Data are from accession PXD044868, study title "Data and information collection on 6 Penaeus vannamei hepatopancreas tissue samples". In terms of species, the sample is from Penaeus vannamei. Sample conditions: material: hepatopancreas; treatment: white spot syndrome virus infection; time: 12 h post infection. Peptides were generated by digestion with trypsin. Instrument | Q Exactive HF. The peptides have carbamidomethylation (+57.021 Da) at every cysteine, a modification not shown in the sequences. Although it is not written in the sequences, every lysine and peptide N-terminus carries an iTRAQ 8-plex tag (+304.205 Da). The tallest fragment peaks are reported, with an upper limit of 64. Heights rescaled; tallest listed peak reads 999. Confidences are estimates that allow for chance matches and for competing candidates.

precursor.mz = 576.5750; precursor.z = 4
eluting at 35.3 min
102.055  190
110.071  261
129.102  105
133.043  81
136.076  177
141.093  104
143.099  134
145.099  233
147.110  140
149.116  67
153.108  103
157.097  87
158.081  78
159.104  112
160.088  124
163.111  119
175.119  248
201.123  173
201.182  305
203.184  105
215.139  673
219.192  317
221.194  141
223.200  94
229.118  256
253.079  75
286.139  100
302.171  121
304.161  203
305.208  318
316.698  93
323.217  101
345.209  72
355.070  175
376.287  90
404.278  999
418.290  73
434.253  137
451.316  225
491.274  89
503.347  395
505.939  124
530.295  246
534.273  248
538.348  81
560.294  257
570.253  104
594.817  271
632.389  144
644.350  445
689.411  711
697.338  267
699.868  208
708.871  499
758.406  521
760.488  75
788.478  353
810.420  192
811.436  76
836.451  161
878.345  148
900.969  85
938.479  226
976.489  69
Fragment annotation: y(1) +R (175.119) | y(2) +E (304.161) | y(6)++ (530.295) | y(7)++ +E (594.817) | y(8)++ +V (644.350) | y(9)++ +E (708.871) | y(10)++ +V (758.406) | y(10)+++ (505.939) | y(12)++ +GV (836.451) | y(13)++ +E (900.969) | b(1) +V (404.278) | b(2) +V (503.347) | b(3) +E (632.389) | b(4) +G (689.411) | b(5) +V (788.478) | y(9)-H2O++ (699.868) | a(1) (376.287) | a(5) (760.488) | internal-GV-CO (129.102) | internal-GV (157.097) | internal-VE-CO (201.123) | internal-VE (229.118) | internal-VEG (286.139) | E immonium (102.055) | H immonium (110.071)
Possible identities:
#1 VVEGVVEVEGKHEER, probability 99%
Elemental formula: C86[13C]14H167N27[15N]2O32
Precursor mass error: -1.4 ppm
Bonds covered: 11 of 14
Protein match: Heat shock protein Hsp21.7 (C7M84_021114, A0A423SAE4)
Position in protein: 17-31
Species: Penaeus vannamei
Neutral mass: 2302.271 Da
Order not fixed by the main ion series: G10-E13